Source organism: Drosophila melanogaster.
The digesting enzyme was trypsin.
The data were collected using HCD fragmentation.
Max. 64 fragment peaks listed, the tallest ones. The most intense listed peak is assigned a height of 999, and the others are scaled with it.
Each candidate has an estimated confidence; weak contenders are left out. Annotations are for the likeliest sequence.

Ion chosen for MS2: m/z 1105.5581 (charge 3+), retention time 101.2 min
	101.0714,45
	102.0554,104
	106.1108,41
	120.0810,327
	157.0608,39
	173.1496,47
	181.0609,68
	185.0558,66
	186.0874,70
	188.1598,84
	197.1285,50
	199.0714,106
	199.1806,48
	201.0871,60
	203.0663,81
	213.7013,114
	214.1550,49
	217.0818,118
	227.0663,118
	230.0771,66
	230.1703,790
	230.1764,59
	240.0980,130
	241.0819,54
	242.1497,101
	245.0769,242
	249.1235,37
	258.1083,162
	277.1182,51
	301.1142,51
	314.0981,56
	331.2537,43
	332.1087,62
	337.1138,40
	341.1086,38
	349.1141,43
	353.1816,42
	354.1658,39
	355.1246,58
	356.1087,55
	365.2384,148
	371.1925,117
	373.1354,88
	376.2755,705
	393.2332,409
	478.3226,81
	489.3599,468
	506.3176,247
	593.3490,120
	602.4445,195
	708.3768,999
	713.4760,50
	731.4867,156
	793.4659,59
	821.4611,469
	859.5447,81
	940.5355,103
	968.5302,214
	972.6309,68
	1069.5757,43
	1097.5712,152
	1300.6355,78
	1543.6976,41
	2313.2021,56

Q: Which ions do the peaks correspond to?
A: 376.2755 -> y1 | 489.3599 -> y2 | 602.4445 -> y3 | 731.4867 -> y4 | 859.5447 -> y5 | 972.6309 -> y6 | 393.2332 -> b1 | 506.3176 -> b2 | 593.3490 -> b3 | 708.3768 -> b4 | 821.4611 -> b5 | 968.5302 -> b6 | 1097.5712 -> b7 | 1543.6976 -> b11 | 713.4760 -> y4-H2O | 365.2384 -> a1 | 478.3226 -> a2 | 793.4659 -> a5 | 940.5355 -> a6 | 1069.5757 -> a7 | 185.0558 -> internal SD-H2O | 186.0874 -> internal NA | 199.0714 -> internal ES-H2O | 201.0871 -> internal AE | 203.0663 -> internal SD | 214.1550 -> internal QL-CO | 217.0818 -> internal ES | 227.0663 -> internal DE-H2O | 230.0771 -> internal DN | 240.0980 -> internal EQ-H2O | 242.1497 -> internal QL | 245.0769 -> internal DE | 249.1235 -> internal FE-CO | 258.1083 -> internal EQ | 277.1182 -> internal FE | 301.1142 -> internal DNA | 314.0981 -> internal ESD-H2O | 332.1087 -> internal ESD | 353.1816 -> internal EQL-H2O | 355.1246 -> internal DEQ-H2O | 371.1925 -> internal EQL | 373.1354 -> internal DEQ | 101.0714 -> imm. Q | 102.0554 -> imm. E | 120.0810 -> imm. F | 230.1703 -> cleaved tag

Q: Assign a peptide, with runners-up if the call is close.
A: (tmt)-YISDLFESDEDNAEDEQLLQELLK(tmt) [confident]

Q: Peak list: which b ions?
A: b1, b2, b3, b4, b5, b6, b7 and b11.